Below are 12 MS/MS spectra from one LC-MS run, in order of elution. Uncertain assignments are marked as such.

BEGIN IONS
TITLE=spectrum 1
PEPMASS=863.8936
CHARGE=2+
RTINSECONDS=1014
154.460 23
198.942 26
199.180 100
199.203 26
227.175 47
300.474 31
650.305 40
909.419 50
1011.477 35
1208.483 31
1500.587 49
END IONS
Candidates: {"IIC[+57.0215]DNTTC[+57.0215]VNNTSSK": "tentative"}
Neutral mass: 1725.773 Da
Matched peaks:
- a_2, 199.180
- y_8, 909.419
- y_13, 1500.587
- b_2, 227.175
- y_6, 650.305

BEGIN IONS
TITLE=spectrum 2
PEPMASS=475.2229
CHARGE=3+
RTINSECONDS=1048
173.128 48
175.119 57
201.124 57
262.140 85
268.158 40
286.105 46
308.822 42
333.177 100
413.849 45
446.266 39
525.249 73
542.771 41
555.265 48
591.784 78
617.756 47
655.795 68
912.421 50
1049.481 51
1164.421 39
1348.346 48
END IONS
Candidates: {"LC[+57.0215]THSDTYIADK": "firm"}
Modified residues: carbamidomethylation on C2; Error: +1.4 ppm; Matched intensity: 42%; Bonds covered: 6 of 11; Neutral mass: 1422.647 Da
Matched peaks:
- y_3, 333.177
- y_2, 262.140
- y_9²⁺, 525.249
- y_11²⁺, 655.795
- y_9, 1049.481
- y_8, 912.421
- y_4, 446.266

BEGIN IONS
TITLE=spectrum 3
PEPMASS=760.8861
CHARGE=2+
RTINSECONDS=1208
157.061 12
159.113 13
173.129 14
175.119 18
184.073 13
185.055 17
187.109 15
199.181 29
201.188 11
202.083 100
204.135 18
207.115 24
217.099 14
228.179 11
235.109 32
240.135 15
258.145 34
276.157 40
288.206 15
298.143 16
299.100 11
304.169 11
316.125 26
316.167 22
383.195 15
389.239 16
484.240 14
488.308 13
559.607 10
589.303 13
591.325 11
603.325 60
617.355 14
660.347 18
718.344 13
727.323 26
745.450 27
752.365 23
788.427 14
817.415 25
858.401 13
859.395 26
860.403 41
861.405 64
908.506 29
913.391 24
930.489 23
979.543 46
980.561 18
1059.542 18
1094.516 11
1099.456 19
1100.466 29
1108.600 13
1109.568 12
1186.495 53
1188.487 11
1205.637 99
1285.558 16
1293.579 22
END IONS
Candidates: {"SNNPEAYKEVIEK": "firm"}
Modified residues: none; Error: +3.8 ppm; Matched intensity: 48%; Bonds covered: 10 of 12; Neutral mass: 1519.758 Da
Matched peaks:
- b_2, 202.083
- y_10, 1205.637
- y_10²⁺, 603.325
- y_8, 979.543
- y_2, 276.157
- y_2-H2O, 258.145
- int. AY, 235.109
- y_7, 908.506
- y_6, 745.450
- b_3, 316.125
- int. AY-CO, 207.115
- precursor-NH3²⁺, 752.365
- y_11²⁺, 660.347
- b_2-NH3, 185.055
- y_3, 389.239
- y_5, 617.355
- int. PEAYK, 589.303
- int. PEAYKE, 718.344
- y_9, 1108.600
- y_4, 488.308
- b_2-H2O, 184.073
- b_3-NH3, 299.100

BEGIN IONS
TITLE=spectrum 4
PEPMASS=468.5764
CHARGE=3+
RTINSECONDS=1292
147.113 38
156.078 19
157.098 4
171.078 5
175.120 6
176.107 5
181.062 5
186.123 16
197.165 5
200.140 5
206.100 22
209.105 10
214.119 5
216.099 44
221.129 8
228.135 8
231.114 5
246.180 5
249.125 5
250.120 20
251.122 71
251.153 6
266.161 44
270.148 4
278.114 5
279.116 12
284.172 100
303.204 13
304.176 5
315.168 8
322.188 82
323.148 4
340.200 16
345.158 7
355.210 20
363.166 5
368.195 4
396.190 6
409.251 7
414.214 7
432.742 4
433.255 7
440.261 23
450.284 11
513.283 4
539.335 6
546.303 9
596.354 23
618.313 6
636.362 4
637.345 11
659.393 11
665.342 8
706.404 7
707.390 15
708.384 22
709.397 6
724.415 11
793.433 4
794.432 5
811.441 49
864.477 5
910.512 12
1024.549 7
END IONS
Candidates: {"MFTNVSQGVHGVK": "firm"}
Modified residues: none; Error: +3.3 ppm; Matched intensity: 33%; Bonds covered: 11 of 12; Neutral mass: 1402.707 Da
Matched peaks:
- a_2, 251.122
- y_8, 811.441
- y_1, 147.113
- y_6, 596.354
- y_4, 440.261
- y_7-NH3, 707.390
- y_3, 303.204
- y_9, 910.512
- b_2, 279.116
- y_7, 724.415
- int. TNV, 315.168
- y_10, 1024.549
- int. FTN-H2O, 345.158
- y_5, 539.335
- y_2, 246.180
- int. FTN, 363.166
- y_8-H2O, 793.433

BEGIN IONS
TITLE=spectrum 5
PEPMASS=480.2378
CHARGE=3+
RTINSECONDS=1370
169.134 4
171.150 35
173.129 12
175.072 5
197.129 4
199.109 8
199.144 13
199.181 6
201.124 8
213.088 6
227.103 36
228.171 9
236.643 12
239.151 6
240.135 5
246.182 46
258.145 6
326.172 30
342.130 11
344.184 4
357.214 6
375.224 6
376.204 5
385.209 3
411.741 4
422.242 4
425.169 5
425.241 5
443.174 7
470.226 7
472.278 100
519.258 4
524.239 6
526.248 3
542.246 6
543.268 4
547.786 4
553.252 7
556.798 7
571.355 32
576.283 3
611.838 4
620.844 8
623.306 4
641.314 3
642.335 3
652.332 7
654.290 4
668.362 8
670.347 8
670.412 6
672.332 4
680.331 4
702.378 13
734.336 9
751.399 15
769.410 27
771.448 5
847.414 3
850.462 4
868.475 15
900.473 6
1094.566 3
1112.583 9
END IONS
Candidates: {"SSINHDISYFQK": "good"}
Modified residues: none; Error: +1.9 ppm; Matched intensity: 4%; Bonds covered: 6 of 11; Neutral mass: 1437.692 Da
Matched peaks:
- y_2-NH3, 258.145
- b_2, 175.072
- y_3, 422.242
- y_8²⁺, 519.258
- b_6, 654.290
- y_5, 672.332
- y_9²⁺, 576.283
Probable second peptide in the scan: VVKPDETVVPEVK, charge 3, m/z 480.28; its peaks: b_2 199.144, y_2 246.182, y_3 375.224, y_4 472.278, b_6 668.362, y_6 670.412, b_7 769.410, b_8 868.475, y_10 1112.583

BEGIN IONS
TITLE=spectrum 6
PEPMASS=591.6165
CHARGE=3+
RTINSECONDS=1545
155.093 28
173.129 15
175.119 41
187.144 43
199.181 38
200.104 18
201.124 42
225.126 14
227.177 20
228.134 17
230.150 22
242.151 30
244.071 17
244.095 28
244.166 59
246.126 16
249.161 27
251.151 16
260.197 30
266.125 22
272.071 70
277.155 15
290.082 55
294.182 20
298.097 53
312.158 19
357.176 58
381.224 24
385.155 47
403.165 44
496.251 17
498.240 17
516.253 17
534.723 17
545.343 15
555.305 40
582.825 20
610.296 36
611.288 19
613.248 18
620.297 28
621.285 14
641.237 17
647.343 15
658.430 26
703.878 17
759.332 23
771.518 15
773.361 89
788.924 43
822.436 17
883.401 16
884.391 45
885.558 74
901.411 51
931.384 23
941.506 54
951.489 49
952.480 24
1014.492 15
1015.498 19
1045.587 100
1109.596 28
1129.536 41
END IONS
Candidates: {"EC[+57.0215]IIQDIQYNDHPK": "firm"}
Modified residues: carbamidomethylation on C2; Error: +4.4 ppm; Matched intensity: 37%; Bonds covered: 11 of 13; Neutral mass: 1771.828 Da
Matched peaks:
- y_6, 773.361
- b_2-H2O, 272.071
- y_2, 244.166
- int. IQD, 357.176
- b_2, 290.082
- y_7, 901.411
- b_3-H2O, 385.155
- y_7-NH3, 884.391
- b_3, 403.165
- y_9, 1129.536
- y_5, 610.296
- y_10-H2O²⁺, 620.297
- y_3, 381.224
- b_6, 759.332
- b_4-H2O, 498.240
- b_4, 516.253
- y_4, 496.251
- y_7-H2O, 883.401
- y_8, 1014.492
Probable second peptide in the scan: HC[+57.0215]NLLLTGVR, charge 2, m/z 591.83; its peaks: y_1 175.119, b_2 298.097, y_5 545.343, y_6 658.430, y_8 885.558, y_9 1045.587

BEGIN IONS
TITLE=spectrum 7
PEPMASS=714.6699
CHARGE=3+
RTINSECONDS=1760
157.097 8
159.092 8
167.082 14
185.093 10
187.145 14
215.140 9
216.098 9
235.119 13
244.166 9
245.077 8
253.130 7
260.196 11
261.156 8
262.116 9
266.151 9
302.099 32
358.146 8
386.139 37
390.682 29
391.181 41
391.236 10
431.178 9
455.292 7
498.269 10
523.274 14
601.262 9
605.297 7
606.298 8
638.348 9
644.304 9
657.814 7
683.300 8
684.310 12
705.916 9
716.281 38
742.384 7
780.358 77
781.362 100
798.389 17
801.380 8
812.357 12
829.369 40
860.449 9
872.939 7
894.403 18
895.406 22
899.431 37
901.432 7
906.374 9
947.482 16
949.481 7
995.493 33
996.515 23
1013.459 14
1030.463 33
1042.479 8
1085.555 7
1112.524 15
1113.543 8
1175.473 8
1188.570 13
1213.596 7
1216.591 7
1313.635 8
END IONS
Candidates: {"KEDNNDLPSVMTC[+57.0215]TNYLK": "firm"}
Modified residues: carbamidomethylation on C13; Error: +5.1 ppm; Matched intensity: 54%; Bonds covered: 10 of 17; Neutral mass: 2140.988 Da
Matched peaks:
- y_6-NH3, 781.362
- y_6-H2O, 780.358
- y_6-NH3²⁺, 391.181
- b_7, 829.369
- b_6, 716.281
- y_7, 899.431
- y_8, 1030.463
- y_6-H2O²⁺, 390.682
- y_6, 798.389
- b_10, 1112.524
- b_9, 1013.459
- int. PS-H2O, 167.082
- b_7-NH3, 812.357
- y_2, 260.196
- int. PS, 185.093
- b_5, 601.262
- y_5, 638.348
- int. TN, 216.098
- int. ED, 245.077
- y_11, 1313.635
- int. PS-CO, 157.097
- a_7, 801.380
- y_10, 1216.591

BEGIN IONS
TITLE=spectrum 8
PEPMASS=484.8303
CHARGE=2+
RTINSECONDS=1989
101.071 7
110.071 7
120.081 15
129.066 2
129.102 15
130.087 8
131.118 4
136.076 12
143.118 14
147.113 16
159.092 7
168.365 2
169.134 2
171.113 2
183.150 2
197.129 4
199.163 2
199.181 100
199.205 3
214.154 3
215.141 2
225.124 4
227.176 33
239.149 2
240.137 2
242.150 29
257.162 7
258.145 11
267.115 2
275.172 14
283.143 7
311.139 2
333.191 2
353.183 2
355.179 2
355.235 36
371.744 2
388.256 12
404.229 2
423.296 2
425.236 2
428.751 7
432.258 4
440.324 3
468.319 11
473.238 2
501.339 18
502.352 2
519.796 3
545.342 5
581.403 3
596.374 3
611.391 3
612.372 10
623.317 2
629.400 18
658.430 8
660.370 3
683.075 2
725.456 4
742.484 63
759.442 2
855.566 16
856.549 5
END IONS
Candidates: {"IIIQLLQK": "firm"}
Modified residues: none; Error: +3.1 ppm; Matched intensity: 73%; Bonds covered: 7 of 7; Neutral mass: 967.646 Da
Matched peaks:
- a_2, 199.181
- y_6, 742.484
- int. IIQ, 355.235
- b_2, 227.176
- int. IQ, 242.150
- y_5, 629.400
- y_4, 501.339
- y_7, 855.566
- y_1, 147.113
- y_1-H2O, 129.102
- y_2, 275.172
- y_3, 388.256
- y_2-NH3, 258.145
- b_4, 468.319
- y_5-NH3, 612.372
- y_1-NH3, 130.087
- y_2-H2O, 257.162
- imm(Q), 101.071
- y_6-NH3, 725.456
- a_4, 440.324
- int. IQ-CO, 214.154
- b_5, 581.403
- y_6²⁺, 371.744

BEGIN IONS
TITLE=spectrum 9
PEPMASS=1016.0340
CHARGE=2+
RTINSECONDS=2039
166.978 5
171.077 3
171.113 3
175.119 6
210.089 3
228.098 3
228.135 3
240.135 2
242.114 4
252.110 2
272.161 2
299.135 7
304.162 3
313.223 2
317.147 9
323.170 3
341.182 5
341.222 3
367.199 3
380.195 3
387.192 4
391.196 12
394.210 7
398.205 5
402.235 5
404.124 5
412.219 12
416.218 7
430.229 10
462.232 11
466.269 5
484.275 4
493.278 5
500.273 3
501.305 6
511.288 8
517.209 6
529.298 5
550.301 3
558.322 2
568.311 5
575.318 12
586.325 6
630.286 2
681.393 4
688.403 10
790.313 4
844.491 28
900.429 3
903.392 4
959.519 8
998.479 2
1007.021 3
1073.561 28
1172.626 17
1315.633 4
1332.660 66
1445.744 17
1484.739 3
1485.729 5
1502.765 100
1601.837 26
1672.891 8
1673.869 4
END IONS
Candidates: {"LGSTAVGIC[+57.0215]VNDGVILASER": "firm"}
Modified residues: carbamidomethylation on C9; Error: +3.3 ppm; Matched intensity: 80%; Bonds covered: 16 of 19; Neutral mass: 2030.053 Da
Matched peaks:
- y_14, 1502.765
- y_12, 1332.660
- y_8, 844.491
- y_10, 1073.561
- y_15, 1601.837
- y_13, 1445.744
- y_11, 1172.626
- y_3, 391.196
- y_5, 575.318
- b_5-H2O, 412.219
- y_4, 462.232
- y_6, 688.403
- b_5, 430.229
- int. GSTA, 317.147
- b_6-H2O, 511.288
- y_9, 959.519
- y_16, 1672.891
- y_1, 175.119
- a_6, 501.305
- b_7, 586.325
- b_7-H2O, 568.311
- y_14-NH3, 1485.729
- b_4-H2O, 341.182
- b_6, 529.298
- a_5, 402.235
- y_12-NH3, 1315.633
- b_8-H2O, 681.393
- int. AVGI, 341.222
- b_2, 171.113
- int. AVG, 228.135
- precursor-H2O²⁺, 1007.021
- y_2, 304.162
- y_14-H2O, 1484.739
- int. TAV, 272.161
- b_3-H2O, 240.135
- a_7, 558.322

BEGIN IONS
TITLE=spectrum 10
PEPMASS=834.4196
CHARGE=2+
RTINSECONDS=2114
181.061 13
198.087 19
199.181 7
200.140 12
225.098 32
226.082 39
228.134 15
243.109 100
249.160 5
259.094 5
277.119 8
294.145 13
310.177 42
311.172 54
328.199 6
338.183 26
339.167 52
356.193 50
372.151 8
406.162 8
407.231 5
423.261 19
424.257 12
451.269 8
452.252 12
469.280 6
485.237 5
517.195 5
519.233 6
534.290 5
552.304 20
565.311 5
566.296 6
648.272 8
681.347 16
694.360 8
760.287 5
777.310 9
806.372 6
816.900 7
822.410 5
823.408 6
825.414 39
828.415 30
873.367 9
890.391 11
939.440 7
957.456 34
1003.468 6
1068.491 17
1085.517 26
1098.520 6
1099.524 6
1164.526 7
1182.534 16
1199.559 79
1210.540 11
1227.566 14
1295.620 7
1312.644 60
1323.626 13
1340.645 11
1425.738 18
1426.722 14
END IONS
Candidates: {"QNILNQEFEELYK": "firm"}
Modified residues: none; Error: +2.6 ppm; Matched intensity: 78%; Bonds covered: 10 of 12; Neutral mass: 1666.825 Da
Matched peaks:
- b_2, 243.109
- y_9, 1199.559
- y_10, 1312.644
- b_3-NH3, 339.167
- b_3, 356.193
- y_2, 310.177
- b_2-NH3, 226.082
- precursor-H2O²⁺, 825.414
- y_7, 957.456
- b_2-H2O, 225.098
- y_6, 828.415
- b_3-H2O, 338.183
- y_8, 1085.517
- y_4, 552.304
- y_3, 423.261
- y_11, 1425.738
- y_8-NH3, 1068.491
- y_5, 681.347
- y_9-NH3, 1182.534
- int. NI, 228.134
- b_10-H2O, 1227.566
- b_4-NH3, 452.252
- int. NI-CO, 200.140
- b_11-H2O, 1340.645
- int. EFE, 406.162
- b_4-H2O, 451.269
- b_6-NH3, 694.360
- int. EF, 277.119
- int. NQE, 372.151
- y_10-NH3, 1295.620
- y_7-H2O, 939.440
- b_9-H2O isotope, 1099.524
- b_9-H2O, 1098.520
- b_5-NH3, 566.296
- b_7-H2O isotope, 823.408
- a_3, 328.199
- b_4, 469.280
- y_4-H2O, 534.290
- b_7-H2O, 822.410
- int. EE, 259.094
- b_5-H2O, 565.311
- int. LNQE, 485.237

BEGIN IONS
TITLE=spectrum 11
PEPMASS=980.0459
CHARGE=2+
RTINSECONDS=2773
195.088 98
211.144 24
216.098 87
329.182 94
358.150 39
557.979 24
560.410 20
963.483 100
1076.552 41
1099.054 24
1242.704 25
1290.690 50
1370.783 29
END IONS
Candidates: {"TNLINITIIPEFLNSEK": "good"}
Modified residues: none; Error: +2.5 ppm; Matched intensity: 60%; Bonds covered: 5 of 16; Neutral mass: 1958.077 Da
Matched peaks:
- y_8, 963.483
- b_3, 329.182
- b_2, 216.098
- y_11, 1290.690
- y_9, 1076.552
- int. IP, 211.144

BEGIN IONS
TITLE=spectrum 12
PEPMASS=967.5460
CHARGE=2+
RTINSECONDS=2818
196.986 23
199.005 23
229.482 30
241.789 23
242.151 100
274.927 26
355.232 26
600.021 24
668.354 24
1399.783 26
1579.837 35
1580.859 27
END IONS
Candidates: {"IQIYQSLTMLIQNIQK": "tentative"}
Neutral mass: 1933.077 Da
Matched peaks:
- b_2, 242.151
- y_13, 1579.837
- b_3, 355.232
- y_12-NH3, 1399.783

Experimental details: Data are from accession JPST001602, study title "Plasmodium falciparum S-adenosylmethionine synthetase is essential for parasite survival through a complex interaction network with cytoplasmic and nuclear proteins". The sample: organism: Plasmodium falciparum; strain: NF54; extract: streptavidin pull-down of biotinylated proteins; method: nanoLC-MS/MS Orbitrap Exploris 480 DDA positive mode. Protein cleavage by trypsin. For these spectra the fragmentation method was HCD.